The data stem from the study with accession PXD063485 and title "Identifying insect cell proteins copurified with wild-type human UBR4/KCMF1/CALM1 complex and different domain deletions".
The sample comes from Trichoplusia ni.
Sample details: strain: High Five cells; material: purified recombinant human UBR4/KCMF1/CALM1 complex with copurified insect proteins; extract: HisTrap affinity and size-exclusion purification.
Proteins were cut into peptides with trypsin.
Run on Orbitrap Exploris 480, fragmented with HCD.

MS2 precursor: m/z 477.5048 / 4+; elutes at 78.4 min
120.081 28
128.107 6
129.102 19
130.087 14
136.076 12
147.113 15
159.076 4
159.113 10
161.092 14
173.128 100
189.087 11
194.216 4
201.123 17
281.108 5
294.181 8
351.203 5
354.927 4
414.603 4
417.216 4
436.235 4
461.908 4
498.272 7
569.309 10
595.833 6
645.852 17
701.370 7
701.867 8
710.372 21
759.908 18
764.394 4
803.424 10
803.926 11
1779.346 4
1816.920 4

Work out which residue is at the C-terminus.
Lysine [K].

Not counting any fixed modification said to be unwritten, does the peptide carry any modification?
No modifications to list.

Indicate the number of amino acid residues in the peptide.
A total of 17 residues.

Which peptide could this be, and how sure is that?
SITSVETVERHVAFGFK
Conf.: 99%

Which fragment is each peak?
120.08 imm(F) | 129.10 y1-H2O | 130.09 y1-NH3 | 147.11 y1 | 161.09 internal TS-CO | 173.13 a2 | 189.09 internal TS | 201.12 b2 | 294.18 y2 | 351.20 y3 | 498.27 y4 | 569.31 y5 | 645.85 y11^2 | 701.37 y12-H2O^2 | 701.87 y12-NH3^2 | 710.37 y12^2 | 759.91 y13^2 | 803.42 y14^2 | 803.93 y14^2 iso1

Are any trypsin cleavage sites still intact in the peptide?
1 missed: after R10.

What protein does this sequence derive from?
Ataxin-10 (LOC113491816, A0A7E5V937), residues 674 to 690.